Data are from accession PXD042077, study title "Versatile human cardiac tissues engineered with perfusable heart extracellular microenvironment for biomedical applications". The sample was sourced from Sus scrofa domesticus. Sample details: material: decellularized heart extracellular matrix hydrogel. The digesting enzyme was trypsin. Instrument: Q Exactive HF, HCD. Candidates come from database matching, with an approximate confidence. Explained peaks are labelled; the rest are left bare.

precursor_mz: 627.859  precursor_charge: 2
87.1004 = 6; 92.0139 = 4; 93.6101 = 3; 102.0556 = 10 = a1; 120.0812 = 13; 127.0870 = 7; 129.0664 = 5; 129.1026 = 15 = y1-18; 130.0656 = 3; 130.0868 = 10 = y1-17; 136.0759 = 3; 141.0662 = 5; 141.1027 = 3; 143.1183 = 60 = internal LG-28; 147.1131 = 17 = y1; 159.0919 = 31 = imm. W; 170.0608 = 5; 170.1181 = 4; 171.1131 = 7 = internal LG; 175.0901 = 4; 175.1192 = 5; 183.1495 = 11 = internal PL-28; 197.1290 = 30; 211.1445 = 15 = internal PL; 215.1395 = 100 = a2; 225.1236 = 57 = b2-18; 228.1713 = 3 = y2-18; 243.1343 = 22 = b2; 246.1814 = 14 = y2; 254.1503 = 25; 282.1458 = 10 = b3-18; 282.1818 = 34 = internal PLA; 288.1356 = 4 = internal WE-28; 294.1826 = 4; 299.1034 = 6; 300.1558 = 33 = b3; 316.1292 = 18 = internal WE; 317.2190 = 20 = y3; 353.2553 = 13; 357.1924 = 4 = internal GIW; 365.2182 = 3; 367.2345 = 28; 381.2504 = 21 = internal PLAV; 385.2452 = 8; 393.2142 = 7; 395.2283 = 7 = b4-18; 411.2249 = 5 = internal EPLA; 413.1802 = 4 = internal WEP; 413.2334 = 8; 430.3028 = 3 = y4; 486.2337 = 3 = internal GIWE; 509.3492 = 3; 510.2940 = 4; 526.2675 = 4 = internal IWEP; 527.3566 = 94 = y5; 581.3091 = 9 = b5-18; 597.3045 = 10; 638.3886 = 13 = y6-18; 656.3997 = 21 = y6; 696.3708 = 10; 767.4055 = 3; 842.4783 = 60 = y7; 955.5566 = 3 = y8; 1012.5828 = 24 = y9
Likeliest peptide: ELGIWEPLAVK (confidence 99%)
PTMs: none | Elemental formula: C60H95N13O16 | Backbone bonds with an ion: 9 of 10